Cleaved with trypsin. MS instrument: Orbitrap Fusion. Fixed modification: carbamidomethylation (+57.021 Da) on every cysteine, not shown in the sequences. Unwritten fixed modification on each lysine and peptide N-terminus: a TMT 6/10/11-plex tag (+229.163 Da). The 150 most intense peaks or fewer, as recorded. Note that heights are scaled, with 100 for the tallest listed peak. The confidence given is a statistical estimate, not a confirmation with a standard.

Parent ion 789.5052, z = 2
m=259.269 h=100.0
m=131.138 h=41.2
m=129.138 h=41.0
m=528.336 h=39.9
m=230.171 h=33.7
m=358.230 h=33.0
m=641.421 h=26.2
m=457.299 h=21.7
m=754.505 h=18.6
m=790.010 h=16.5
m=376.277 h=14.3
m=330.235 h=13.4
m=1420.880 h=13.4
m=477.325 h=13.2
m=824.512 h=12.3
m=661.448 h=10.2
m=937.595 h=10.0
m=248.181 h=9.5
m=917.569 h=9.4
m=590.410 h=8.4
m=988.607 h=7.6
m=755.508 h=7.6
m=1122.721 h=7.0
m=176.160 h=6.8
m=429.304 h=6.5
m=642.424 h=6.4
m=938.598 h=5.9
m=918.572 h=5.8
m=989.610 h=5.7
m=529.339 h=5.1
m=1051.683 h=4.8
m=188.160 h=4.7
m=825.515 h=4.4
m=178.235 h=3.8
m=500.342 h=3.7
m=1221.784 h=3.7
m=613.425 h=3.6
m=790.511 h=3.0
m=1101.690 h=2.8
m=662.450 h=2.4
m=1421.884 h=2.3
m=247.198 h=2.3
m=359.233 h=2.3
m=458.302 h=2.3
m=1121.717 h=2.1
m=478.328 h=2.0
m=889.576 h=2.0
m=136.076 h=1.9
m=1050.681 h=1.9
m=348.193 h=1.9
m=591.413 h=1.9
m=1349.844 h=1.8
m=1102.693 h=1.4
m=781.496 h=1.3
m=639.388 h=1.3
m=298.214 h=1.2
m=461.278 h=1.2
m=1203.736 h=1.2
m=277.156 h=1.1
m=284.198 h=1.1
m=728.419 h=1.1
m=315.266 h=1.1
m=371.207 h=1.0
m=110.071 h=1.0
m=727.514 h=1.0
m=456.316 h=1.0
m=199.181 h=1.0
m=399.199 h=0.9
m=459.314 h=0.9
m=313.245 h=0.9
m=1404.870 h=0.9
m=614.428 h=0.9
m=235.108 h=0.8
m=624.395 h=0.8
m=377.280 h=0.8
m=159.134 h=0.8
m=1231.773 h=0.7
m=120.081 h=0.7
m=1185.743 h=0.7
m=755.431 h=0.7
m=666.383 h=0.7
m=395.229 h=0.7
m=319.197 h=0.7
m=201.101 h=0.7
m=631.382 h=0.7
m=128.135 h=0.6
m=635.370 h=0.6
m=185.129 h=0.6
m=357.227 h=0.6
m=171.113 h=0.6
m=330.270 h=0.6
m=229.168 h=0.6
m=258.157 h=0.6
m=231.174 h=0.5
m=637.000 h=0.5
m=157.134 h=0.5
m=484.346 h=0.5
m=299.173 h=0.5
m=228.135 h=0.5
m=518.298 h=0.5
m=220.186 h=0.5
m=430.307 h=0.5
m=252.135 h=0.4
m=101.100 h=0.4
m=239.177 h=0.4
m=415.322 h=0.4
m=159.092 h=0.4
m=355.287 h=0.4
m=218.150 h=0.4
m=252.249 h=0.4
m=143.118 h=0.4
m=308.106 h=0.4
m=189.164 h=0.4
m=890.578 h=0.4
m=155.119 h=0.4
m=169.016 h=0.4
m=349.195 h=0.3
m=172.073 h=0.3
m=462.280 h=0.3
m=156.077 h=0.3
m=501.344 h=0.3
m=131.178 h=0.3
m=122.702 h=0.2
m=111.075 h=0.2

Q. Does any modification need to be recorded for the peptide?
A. No, there is none to report.

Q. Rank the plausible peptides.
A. QVAILYALTK [confident]

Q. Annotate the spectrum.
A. 128.135 reporter ion | 129.138 reporter ion | 131.138 reporter ion | 136.076 Y immonium | 143.118 internal VA-CO | 157.134 internal AI-CO | 171.113 internal VA | 185.129 internal AI | 230.171 cleaved tag | 231.174 cleaved tag 13C | 235.108 internal YA | 277.156 internal LY | 284.198 internal VAI | 298.214 internal AIL | 330.235 a1 | 348.193 internal LYA | 349.195 internal LYA 13C | 358.230 b1 | 359.233 b1 13C | 376.277 y1 | 377.280 y1 13C | 429.304 a2 | 430.307 a2 13C | 457.299 b2 | 458.302 b2 13C | 459.314 y2-H2O | 461.278 internal AILY | 462.280 internal AILY 13C | 477.325 y2 | 478.328 y2 13C | 500.342 a3 | 501.344 a3 13C | 528.336 b3 | 529.339 b3 13C | 590.410 y3 | 591.413 y3 13C | 613.425 a4 | 614.428 a4 13C | 624.395 b4-NH3 | 641.421 b4 | 642.424 b4 13C | 661.448 y4 | 662.450 y4 13C | 754.505 b5 | 755.508 b5 13C | 824.512 y5 | 825.515 y5 13C | 889.576 a6 | 890.578 a6 13C | 917.569 b6 | 918.572 b6 13C | 937.595 y6 | 938.598 y6 13C | 988.607 b7 | 989.610 b7 13C | 1050.681 y7 | 1101.690 b8 | 1102.693 b8 13C | 1121.717 y8

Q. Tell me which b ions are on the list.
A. b1, b2, b3, b4, b5, b6, b7 and b8.